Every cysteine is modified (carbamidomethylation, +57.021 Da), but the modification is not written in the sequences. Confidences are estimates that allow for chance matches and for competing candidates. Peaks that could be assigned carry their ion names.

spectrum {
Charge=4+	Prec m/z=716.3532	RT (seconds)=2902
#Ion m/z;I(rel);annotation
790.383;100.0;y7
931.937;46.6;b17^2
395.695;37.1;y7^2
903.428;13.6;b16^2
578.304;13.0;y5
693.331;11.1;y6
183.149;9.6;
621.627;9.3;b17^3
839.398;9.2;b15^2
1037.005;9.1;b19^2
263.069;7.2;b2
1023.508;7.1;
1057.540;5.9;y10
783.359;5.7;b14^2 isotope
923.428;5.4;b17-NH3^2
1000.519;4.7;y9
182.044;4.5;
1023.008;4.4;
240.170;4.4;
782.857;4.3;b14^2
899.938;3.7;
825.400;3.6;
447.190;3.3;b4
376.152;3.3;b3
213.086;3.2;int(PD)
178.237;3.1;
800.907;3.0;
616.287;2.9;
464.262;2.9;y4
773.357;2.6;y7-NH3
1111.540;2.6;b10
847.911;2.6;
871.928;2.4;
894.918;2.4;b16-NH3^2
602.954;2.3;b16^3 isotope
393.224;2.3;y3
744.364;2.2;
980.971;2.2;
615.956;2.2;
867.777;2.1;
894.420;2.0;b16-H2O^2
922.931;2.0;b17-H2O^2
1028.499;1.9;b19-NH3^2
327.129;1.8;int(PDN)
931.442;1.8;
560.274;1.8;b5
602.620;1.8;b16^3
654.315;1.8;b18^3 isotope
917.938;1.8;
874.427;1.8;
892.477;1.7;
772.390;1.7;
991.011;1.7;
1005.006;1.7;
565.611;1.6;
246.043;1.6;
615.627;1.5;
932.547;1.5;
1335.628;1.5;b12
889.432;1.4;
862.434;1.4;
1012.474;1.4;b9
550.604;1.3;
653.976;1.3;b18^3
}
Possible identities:
1. DM(+15.99)LALTHVDVSHNN(+0.98)LQGPIPDNAAFR (50%)
2. DM(+15.99)LALTHVDVSHN(+0.98)NLQGPIPDNAAFR (50%)
Same sequence; the site is what is uncertain.
Measured neutral mass: 2861.384 Da

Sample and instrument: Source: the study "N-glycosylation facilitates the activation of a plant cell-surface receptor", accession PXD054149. Sample source (organism): Arabidopsis thaliana. Conditions of this sample: material: seedlings, MIK2-HA gel band; genotype: 35S::MIK2-HA overexpression; time: 2 weeks; medium: 1/2 MS plates; extract: anti-HA immunoprecipitation, in-gel trypsin digest. Protein digestion was performed with trypsin. Spectra from Orbitrap Fusion Lumos, fragmentation method HCD.